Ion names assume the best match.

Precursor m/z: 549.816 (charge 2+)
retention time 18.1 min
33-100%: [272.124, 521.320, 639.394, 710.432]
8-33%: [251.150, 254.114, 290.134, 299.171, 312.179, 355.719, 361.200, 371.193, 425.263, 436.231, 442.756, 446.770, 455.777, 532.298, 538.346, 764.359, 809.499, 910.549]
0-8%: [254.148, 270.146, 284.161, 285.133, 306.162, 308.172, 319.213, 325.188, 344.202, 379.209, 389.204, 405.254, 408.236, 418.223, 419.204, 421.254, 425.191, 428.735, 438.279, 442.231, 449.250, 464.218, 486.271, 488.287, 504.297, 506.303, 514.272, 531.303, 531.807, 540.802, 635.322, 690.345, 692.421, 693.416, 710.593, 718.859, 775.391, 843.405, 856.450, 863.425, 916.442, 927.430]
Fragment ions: 251.150 internal IH | 272.124 b3-H2O | 290.134 b3 | 312.179 y2 | 355.719 y6++ | 371.193 b4-H2O | 389.204 b4 | 405.254 y7++ | 408.236 y3-NH3 | 425.263 y3 | 442.231 b5-H2O | 446.770 y8-H2O++ | 455.777 y8++ | 506.303 y9++ | 521.320 y4-NH3 | 538.346 y4 | 639.394 y5 | 692.421 y6-H2O | 710.432 y6 | 809.499 y7 | 910.549 y8
Best candidate: STTVATLIHR, firm
Mods: none | Molecular formula: C47H83N15O15 | Backbone bonds with an ion: 8 of 9 | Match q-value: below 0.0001 | Source protein: Helicase HerA central domain-containing protein (MXAN_4539, Q1D3R6) | Protein positions: 318-327 | Species: Myxococcus xanthus | Order not fixed by the main ion series: H9-R10

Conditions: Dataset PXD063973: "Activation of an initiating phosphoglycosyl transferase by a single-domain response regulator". The biological source of the sample is Myxococcus xanthus DK 1622. The protein sample was treated with trypsin for digestion. How were the spectra acquired? On Orbitrap Exploris 480, using HCD.